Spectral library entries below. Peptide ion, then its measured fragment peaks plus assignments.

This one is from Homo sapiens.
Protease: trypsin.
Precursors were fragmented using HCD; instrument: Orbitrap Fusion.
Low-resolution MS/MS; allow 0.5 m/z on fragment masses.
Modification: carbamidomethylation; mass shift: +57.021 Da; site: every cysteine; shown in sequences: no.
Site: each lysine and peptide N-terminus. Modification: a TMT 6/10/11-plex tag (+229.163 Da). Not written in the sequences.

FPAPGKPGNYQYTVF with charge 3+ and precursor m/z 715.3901
166.09[7%] <y(1)>
173.15[9%]
175.19[5%]
201.13[5%]
229.19[6%]
230.24[37%]
237.55[4%]
247.23[6%]
248.27[7%]
265.21[10%] <y(2)>
269.14[10%]
276.15[6%]
292.19[6%]
343.54[5%]
349.35[12%] <a(1)>
357.27[4%]
358.24[5%]
375.31[5%]
376.34[22%]
377.33[32%] <b(1)>
378.28[6%] <b(1) M+1>
404.34[6%]
415.27[4%]
432.31[10%]
433.26[5%]
439.17[4%]
443.25[4%]
449.27[5%]
458.44[4%]
473.35[7%]
474.32[5%]
480.89[4%]
484.40[5%]
489.49[6%]
490.55[4%]
491.62[4%]
496.94[7%]
498.15[4%]
500.46[6%]
504.54[5%]
505.38[5%]
512.39[11%]
513.52[4%]
514.97[24%]
516.49[4%]
517.52[4%]
529.02[100%] <b(6)++ or y(4)>
530.20[5%]
536.57[4%]
543.37[5%]
544.47[4%]
545.40[20%] <b(3)>
546.36[5%] <b(3) M+1>
547.46[6%]
560.40[11%]
562.56[5%]
578.57[4%]
586.44[4%]
594.10[5%]
602.50[5%]
604.42[5%]
605.74[5%]
611.55[4%]
617.50[5%]
649.25[6%]
652.49[4%]
663.16[26%] <b(9)++>
671.47[5%]
674.56[6%]
680.48[10%]
681.50[5%]
686.50[7%]
687.54[11%]
697.47[4%]
699.56[4%] <b(5)>
701.57[5%]
702.46[5%]
717.44[4%]
730.69[15%]
744.64[24%] <b(10)++>
745.74[4%]
752.92[9%]
758.59[5%]
789.48[4%]
794.69[15%]
806.46[5%]
807.43[5%]
808.72[39%] <b(11)++>
827.57[6%]
860.68[4%]
876.24[12%]
890.16[17%] <b(12)++>
918.76[8%]
926.96[7%]
931.81[23%] <b(13)-H2O++>
940.81[8%]
974.70[5%]
986.70[7%]
987.77[5%]
1060.62[7%]
ID confidence: 99%

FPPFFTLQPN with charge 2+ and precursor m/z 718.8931
133.09[14%] <y(1)>
159.14[4%]
167.11[2%]
169.20[2%]
173.15[3%]
176.29[2%]
180.19[2%]
183.08[2%]
187.23[8%]
197.21[2%]
209.15[2%]
213.20[18%] <y(2)-NH3>
215.06[3%]
220.99[2%]
223.74[2%]
230.14[100%] <y(2)>
231.17[9%]
232.18[3%]
237.66[7%]
242.18[4%]
249.16[2%]
286.14[4%]
314.27[2%]
328.18[3%]
334.30[2%]
340.21[3%]
341.11[7%]
342.24[7%]
349.34[10%] <a(1)>
358.16[4%]
376.37[8%]
377.36[42%] <b(1)>
426.33[3%]
430.30[2%]
449.32[2%]
453.01[3%]
461.44[6%]
472.35[3%]
473.37[9%]
474.35[15%] <b(2)>
475.17[6%] <b(2) M+1>
489.34[7%]
497.49[2%]
499.35[3%]
511.40[3%]
517.20[3%]
523.30[2%]
532.90[3%]
540.15[4%]
545.21[2%]
556.48[2%]
557.54[3%]
558.87[2%]
562.53[5%]
569.04[2%]
571.49[3%] <b(3)>
572.36[9%] <y(5)>
575.90[3%]
580.23[3%]
586.51[3%]
588.41[3%]
590.44[8%]
593.42[3%]
601.38[2%]
603.40[3%]
631.56[3%]
646.84[2%]
653.61[2%]
657.63[4%]
664.60[3%]
675.64[3%]
676.39[3%]
685.46[3%]
690.62[9%] <a(4)>
698.44[2%]
699.59[3%]
700.45[3%] <b(4)-H2O>
701.37[2%]
702.55[2%]
703.52[7%]
710.35[3%]
715.56[2%]
803.60[6%]
828.10[3%]
831.59[11%]
837.64[12%] <a(5)>
862.63[5%]
865.59[22%] <b(5)>
866.54[3%]
922.71[4%]
938.69[7%]
948.59[14%] <b(6)-H2O>
966.68[26%] <b(6)>
1035.75[4%]
1051.76[3%] <a(7)>
1061.80[3%] <b(7)-H2O>
1079.75[12%] <b(7)>
1096.83[7%]
1179.82[4%] <a(8)>
1207.87[9%] <b(8)>
ID confidence: 99%

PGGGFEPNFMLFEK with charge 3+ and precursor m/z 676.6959
175.14[5%]
183.14[7%]
184.09[7%]
211.17[5%]
212.19[37%]
213.16[4%]
215.33[4%]
217.17[5%]
227.15[4%]
229.20[4%]
230.22[26%]
233.18[5%]
251.19[4%]
279.20[19%]
294.21[5%]
314.18[7%]
315.23[4%]
331.21[10%]
341.27[4%]
359.25[15%]
360.28[5%]
376.37[50%] <y(1)>
377.37[12%] <y(1) M+1>
417.16[4%]
458.39[8%]
459.35[5%]
471.24[4%]
473.47[10%]
487.39[9%] <y(2)-H2O>
488.48[6%]
490.35[4%]
493.52[4%]
498.37[10%] <b(4)>
499.35[4%] <b(4) M+1>
505.43[50%] <y(2)>
506.40[14%] <y(2) M+1>
528.43[4%]
543.56[4%]
544.55[4%]
563.50[9%]
567.06[28%] <b(9)++>
567.99[5%]
571.52[7%]
572.49[6%]
617.52[8%] <a(5)>
618.55[4%]
624.31[4%]
629.51[4%]
645.50[20%] <b(5)>
646.46[11%] <b(5) M+1>
652.52[81%] <y(3)>
653.49[31%] <y(3) M+1>
654.54[4%]
663.74[4%]
672.53[4%]
687.49[4%]
693.46[4%]
700.52[39%]
701.49[21%]
702.49[6%]
719.45[4%]
746.56[17%] <a(6)>
747.56[9%]
765.60[41%] <y(4)>
766.61[19%] <y(4) M+1>
767.58[8%]
773.58[5%]
774.54[100%] <b(6)>
775.53[44%] <b(6) M+1>
776.54[10%]
789.57[18%]
790.58[15%]
791.49[5%]
797.54[4%]
813.63[25%]
814.60[23%]
815.61[14%]
832.55[5%]
896.65[11%] <y(5)>
897.64[11%]
903.62[5%]
904.67[5%]
944.77[6%]
957.68[5%]
962.69[10%]
968.57[5%] <b(8)-NH3>
985.62[60%] <b(8)>
986.60[42%] <b(8) M+1>
987.68[7%]
1004.72[7%]
1005.63[8%]
1075.73[4%]
1104.68[7%]
1105.69[6%]
1132.70[18%] <b(9)>
1133.69[16%] <b(9) M+1>
1134.79[4%]
1215.83[5%]
1263.79[6%] <b(10)>
1264.74[5%] <b(10) M+1>
ID confidence: 99%

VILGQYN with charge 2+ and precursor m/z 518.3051
101.10[5%]
110.11[8%]
112.13[3%]
114.20[4%]
120.17[6%]
133.12[48%] <y(1)>
136.11[100%] <immonium Y>
158.05[4%]
171.18[3%]
175.13[10%]
186.13[8%]
229.24[5%]
230.17[23%]
231.16[4%]
246.14[3%]
247.17[8%]
248.21[16%]
259.15[3%]
262.14[4%]
269.14[3%]
272.27[6%]
275.16[5%]
278.16[5%] <y(2)-H2O>
279.20[14%] <y(2)-NH3>
287.12[8%]
288.27[5%]
296.19[20%] <y(2)>
301.31[12%] <a(1)>
304.24[9%]
306.67[4%]
315.21[3%]
316.26[4%]
329.31[37%] <b(1)>
332.16[3%]
343.25[4%]
358.23[4%]
359.32[3%]
360.18[3%]
361.55[3%]
363.41[3%]
376.39[27%]
377.31[7%]
390.22[4%]
393.01[4%]
402.33[4%]
403.39[6%]
404.35[3%]
414.34[8%] <a(2)>
428.29[4%]
431.46[5%]
433.37[3%]
442.38[60%] <b(2)>
443.26[6%] <b(2) M+1>
447.31[15%]
448.37[11%]
460.87[3%]
462.26[3%]
472.28[6%]
473.44[4%]
474.18[4%]
475.24[8%]
490.40[5%]
491.39[4%]
500.29[4%]
501.31[5%]
505.44[3%]
507.42[4%]
511.50[4%]
527.50[4%] <a(3)>
528.37[3%]
546.49[5%]
547.54[4%]
555.54[52%] <b(3)>
556.43[5%] <b(3) M+1>
580.47[3%]
584.56[3%]
601.45[3%]
604.53[3%]
606.41[3%]
612.53[53%] <b(4)>
613.51[3%] <b(4) M+1>
621.49[3%]
629.58[35%]
630.50[3%]
634.50[3%]
693.53[4%]
712.62[31%]
734.54[3%]
739.87[3%]
740.67[70%] <b(5)>
741.66[5%] <b(5) M+1>
749.56[4%]
803.43[3%]
830.54[4%]
858.64[6%]
875.63[8%]
877.57[4%]
878.71[4%]
880.72[3%]
903.69[6%] <b(6)>
ID confidence: 95%